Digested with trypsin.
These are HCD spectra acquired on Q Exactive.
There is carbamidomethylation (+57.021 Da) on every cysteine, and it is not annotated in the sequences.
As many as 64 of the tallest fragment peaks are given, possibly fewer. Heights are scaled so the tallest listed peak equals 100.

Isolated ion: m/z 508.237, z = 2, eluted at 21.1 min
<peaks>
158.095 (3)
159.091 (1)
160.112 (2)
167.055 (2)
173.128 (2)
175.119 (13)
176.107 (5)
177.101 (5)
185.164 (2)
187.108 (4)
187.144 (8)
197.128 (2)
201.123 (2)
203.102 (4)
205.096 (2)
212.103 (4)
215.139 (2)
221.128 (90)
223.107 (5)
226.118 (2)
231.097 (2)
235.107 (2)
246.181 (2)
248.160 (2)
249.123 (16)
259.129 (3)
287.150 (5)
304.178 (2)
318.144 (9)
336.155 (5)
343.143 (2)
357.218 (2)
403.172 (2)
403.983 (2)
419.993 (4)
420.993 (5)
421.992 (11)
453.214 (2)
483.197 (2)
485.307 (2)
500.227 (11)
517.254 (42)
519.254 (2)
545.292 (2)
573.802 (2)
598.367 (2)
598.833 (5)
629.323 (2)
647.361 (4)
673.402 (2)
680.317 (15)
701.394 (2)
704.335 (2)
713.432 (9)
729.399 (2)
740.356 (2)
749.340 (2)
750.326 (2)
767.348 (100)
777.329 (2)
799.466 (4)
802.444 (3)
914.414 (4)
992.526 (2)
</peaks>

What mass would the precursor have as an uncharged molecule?
1014.459 Da, obtained as 2 × (m/z − 1.00728).

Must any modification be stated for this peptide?
No, nothing to report.

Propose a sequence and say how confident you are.
1. TFSYPNMR - 99%

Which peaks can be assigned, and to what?
175.12 is y1, 517.25 is y4, 259.13 is y4 2+, 680.32 is y5, 767.35 is y6, 914.41 is y7, 249.12 is b2, 336.16 is b3, 158.10 is y1-NH3, 403.17 is y3-NH3, 500.23 is y4-NH3, 749.34 is y6-H2O, 750.33 is y6-NH3, 318.14 is b3-H2O, 221.13 is a2, 212.10 is int. PN, 235.11 is int. FS, 343.14 is int. PNM

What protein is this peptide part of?
Histone deacetylase complex subunit SAP18 (LOC104249551, A0A1U7YMF7, Nicotiana sylvestris), residues 122 to 129; it is shared, with other genes numbering 1.

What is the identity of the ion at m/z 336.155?
m/z 336.155: b3, the first 3 residues (TFS), charge 1+.

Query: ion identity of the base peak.
The ion observed at m/z 767.348 is y6. It represents the last 6 residues (SYPNMR), charge 1+.

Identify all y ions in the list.
y1, y4, y5, y6 and y7.